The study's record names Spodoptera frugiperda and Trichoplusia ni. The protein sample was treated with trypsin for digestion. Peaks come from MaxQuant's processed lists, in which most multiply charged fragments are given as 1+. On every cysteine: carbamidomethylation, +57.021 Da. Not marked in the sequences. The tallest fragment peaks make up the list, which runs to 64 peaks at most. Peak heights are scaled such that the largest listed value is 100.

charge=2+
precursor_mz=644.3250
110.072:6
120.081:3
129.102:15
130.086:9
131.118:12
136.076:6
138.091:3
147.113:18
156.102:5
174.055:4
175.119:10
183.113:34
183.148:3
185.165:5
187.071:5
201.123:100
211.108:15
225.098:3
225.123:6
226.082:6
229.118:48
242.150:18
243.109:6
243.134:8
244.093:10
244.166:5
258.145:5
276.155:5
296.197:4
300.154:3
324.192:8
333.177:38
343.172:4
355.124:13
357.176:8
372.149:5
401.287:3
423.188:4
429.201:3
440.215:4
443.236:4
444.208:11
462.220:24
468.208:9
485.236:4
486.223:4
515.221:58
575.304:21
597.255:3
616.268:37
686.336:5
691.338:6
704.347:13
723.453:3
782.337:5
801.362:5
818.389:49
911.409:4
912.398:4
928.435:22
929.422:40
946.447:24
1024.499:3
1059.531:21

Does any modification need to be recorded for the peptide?
None to report.

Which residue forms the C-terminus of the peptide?
That is lysine (K).

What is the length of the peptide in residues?
11 amino acid residues.

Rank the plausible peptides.
EVIQNELEGEK (prob. 99%)

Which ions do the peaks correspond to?
a2 (201.123); y7 (818.389); b2 (229.118); y8-NH3 (929.422); y3 (333.177); y8 (946.447); y4 (462.220); y8-H2O (928.435); y9 (1059.531); y5 (575.304); y1 (147.113); int IQ (242.150); b2-H2O (211.108); y1-H2O (129.102); y6 (704.347); y4-H2O (444.208); int NE (244.093); y1-NH3 (130.086); int NEL (357.176); b3-H2O (324.192); int EL (243.134); int NE-H2O (226.082); int QN (243.109); int EL-H2O (225.123); int QNE (372.149); y6-H2O (686.336); y2-H2O (258.145); int EG (187.071); y2 (276.155); y7-NH3 (801.362); int NELE (486.223); int IQNE (485.236); int LEG (300.154); int ELEG (429.201)

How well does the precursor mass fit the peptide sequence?
0.0 ppm, based on a calculated m/z of 644.3250.

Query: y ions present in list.
y1, y2, y3, y4, y5, y6, y7, y8 and y9.

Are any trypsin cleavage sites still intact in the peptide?
Count: 0.

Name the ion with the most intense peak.
It is a2 at m/z 201.123: the first 2 residues (EV), charge 1+, minus CO.